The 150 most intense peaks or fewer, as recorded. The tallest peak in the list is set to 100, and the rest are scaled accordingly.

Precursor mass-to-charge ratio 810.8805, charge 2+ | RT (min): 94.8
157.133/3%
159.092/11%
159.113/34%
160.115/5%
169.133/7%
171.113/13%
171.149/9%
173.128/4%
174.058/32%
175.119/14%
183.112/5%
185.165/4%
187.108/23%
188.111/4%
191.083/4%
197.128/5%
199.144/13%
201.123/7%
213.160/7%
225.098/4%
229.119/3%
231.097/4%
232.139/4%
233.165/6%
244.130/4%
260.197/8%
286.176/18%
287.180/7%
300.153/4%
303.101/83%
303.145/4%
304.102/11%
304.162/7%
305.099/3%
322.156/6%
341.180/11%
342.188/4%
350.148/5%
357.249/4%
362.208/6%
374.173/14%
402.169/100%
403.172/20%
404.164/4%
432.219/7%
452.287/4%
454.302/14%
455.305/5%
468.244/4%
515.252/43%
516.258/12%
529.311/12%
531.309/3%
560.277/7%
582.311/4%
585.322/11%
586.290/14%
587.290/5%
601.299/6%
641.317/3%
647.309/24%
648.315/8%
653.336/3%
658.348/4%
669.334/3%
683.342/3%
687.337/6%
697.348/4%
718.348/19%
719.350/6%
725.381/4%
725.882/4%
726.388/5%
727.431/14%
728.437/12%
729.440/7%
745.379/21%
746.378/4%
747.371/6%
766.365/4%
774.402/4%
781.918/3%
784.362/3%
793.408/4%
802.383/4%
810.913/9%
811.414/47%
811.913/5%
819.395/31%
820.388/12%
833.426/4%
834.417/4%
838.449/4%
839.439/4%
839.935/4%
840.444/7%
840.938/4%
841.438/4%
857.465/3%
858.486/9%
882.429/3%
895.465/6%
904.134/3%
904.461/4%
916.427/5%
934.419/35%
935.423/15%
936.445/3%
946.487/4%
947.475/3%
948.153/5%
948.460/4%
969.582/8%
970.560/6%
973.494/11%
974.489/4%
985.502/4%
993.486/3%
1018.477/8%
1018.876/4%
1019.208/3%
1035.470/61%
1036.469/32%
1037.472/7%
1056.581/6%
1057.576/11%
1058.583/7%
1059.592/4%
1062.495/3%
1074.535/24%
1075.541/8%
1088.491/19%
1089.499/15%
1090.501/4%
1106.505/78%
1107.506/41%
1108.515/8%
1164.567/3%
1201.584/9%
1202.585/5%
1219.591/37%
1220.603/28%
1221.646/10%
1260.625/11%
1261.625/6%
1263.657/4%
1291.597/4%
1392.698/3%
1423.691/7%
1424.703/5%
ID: (ac)-MEVLATDTASQQER
ID confidence: 99%
Theoretical neutral mass: 1619.7461 Da
Intensity explained: 55%
Bonds covered: 13 of 13
From protein: Paralemmin-1 (Palm, A0A8C2LLV4)
Protein positions: 1-14
Taxon: Cricetulus griseus
Neutral mass: 1619.746 Da
Peak labels:
174.058,b(1)
175.119,y(1)
185.165,VL-CO internal
201.123,EV-CO internal
213.160,VL internal
229.119,EV internal
286.176,LAT internal
287.180,LAT internal M+1
303.101,b(2)
304.102,b(2) M+1
304.162,y(2)
374.173,a(3)
402.169,b(3)
403.172,b(3) M+1
432.219,y(3)
515.252,b(4)
516.258,b(4) M+1
560.277,y(4)
586.290,b(5)
587.290,b(5) M+1
647.309,y(5)
648.315,y(5) M+1
687.337,b(6)
718.348,y(6)
719.350,y(6) M+1
819.395,y(7)
934.419,y(8)
935.423,y(8) M+1
1035.470,y(9)
1036.469,y(9) M+1
1037.472,y(9) M+2
1088.491,y(10)-H2O
1089.499,y(10)-H2O M+1
1090.501,y(10)-H2O M+2
1106.505,y(10)
1107.506,y(10) M+1
1108.515,y(10) M+2
1201.584,y(11)-H2O
1202.585,y(11)-H2O M+1
1219.591,y(11)
1220.603,y(11) M+1

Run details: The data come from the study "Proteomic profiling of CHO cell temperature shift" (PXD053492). The sample analysed here came from Cricetulus griseus. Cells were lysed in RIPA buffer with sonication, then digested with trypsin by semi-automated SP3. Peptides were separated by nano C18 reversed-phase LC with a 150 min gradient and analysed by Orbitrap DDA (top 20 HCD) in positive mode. Experimental condition: strain: CHO-K1 (monoclonal antibody producing); material: cells; medium: SFM-II; treatment: temperature shift to 31 °C. enzyme=trypsin. Setup: Orbitrap Eclipse, HCD.